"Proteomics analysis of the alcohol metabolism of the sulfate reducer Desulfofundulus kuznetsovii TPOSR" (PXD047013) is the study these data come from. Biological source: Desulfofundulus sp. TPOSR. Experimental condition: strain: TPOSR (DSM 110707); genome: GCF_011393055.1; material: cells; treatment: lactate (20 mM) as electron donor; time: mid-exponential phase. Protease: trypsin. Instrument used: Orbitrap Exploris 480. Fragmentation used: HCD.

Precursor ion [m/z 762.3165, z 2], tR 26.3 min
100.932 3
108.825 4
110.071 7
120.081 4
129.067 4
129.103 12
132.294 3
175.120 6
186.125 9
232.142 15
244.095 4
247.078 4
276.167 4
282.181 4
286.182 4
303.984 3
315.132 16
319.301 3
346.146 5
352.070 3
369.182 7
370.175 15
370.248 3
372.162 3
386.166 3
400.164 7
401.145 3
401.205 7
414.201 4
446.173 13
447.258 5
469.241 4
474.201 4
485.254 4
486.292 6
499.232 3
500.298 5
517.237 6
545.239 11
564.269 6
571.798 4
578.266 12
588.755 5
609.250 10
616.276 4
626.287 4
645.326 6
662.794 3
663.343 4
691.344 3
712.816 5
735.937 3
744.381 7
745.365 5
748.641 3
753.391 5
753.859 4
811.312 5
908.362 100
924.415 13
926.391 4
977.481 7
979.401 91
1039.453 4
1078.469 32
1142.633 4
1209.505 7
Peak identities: 129.067 (b2), 175.120 (y1), 232.142 (y2), 244.095 (int GAD), 247.078 (int DM), 315.132 (b4), 346.146 (int DMV), 446.173 (b5), 545.239 (b6), 609.250 (y5), 616.276 (b7), 811.312 (y7), 908.362 (y8), 979.401 (y9), 1078.469 (y10), 1209.505 (y11)
Candidate peptides: {"AGADMVAPSDMMDGR": "90%"}
Modified residues: none; Molecular formula: C59H98N18O23S3; Calculated monoisotopic mass: 1522.6214 Da; Precursor mass error: -2.0 ppm; Backbone bonds with an ion: 9 of 14; Neutral mass: 1522.618 Da; Order not fixed by the main ion series: A1-G2, A3-D4, S9-D10, M11-D13